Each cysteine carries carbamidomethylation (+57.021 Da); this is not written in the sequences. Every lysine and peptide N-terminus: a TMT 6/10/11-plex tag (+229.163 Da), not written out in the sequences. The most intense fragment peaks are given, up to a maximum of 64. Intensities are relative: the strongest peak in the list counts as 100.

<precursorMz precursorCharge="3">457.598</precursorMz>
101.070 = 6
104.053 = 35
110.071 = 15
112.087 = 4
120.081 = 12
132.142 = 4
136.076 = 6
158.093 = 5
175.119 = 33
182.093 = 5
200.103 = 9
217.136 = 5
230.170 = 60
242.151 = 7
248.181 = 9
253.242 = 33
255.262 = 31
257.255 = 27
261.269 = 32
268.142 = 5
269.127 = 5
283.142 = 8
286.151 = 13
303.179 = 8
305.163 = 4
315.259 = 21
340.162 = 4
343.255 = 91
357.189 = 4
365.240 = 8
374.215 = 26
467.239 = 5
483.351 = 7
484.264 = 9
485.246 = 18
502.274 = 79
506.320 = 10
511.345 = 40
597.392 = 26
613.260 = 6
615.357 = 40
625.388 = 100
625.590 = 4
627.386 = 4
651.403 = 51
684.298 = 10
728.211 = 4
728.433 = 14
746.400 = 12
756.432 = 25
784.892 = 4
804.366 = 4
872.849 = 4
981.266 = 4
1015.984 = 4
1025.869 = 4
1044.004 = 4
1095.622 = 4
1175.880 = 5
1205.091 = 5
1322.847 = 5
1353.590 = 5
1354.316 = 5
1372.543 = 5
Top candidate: LPANMLQAQR (prob. 99%)
PTMs: only the fixed ones; Calculated mass: 1369.7703 Da; Explained intensity: 66%; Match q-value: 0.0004; Protein's organism: Mytilus galloprovincialis; Neutral mass: 1369.772 Da
Fragment annotation: 101.070 (imm(Q)), 104.053 (imm(M)), 112.087 (imm(R-17)), 158.093 (y_1-17), 175.119 (y_1), 200.103 (int. QA), 230.170 (whole tag), 242.151 (int. LQ), 283.142 (int. PAN), 286.151 (y_2-17), 303.179 (y_2), 315.259 (a_1), 343.255 (b_1), 357.189 (y_3-17), 374.215 (y_3), 483.351 (a_3), 484.264 (y_4-18), 485.246 (y_4-17), 502.274 (y_4), 511.345 (b_3), 597.392 (a_4), 615.357 (y_5), 625.388 (b_4), 728.433 (a_5), 746.400 (y_6), 756.432 (b_5)

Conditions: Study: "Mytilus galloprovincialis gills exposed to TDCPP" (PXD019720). The sample was obtained from Mytilus galloprovincialis. Conditions of this sample: run type: fraction series; material: gills; mixed conditions: control, solvent control (acetone) and TDCPP 10 µg/L at 7 and 28 days; extract: high pH reversed-phase peptide fraction; fraction: fraction 8. The protease here was trypsin. Recorded on LTQ Orbitrap Elite.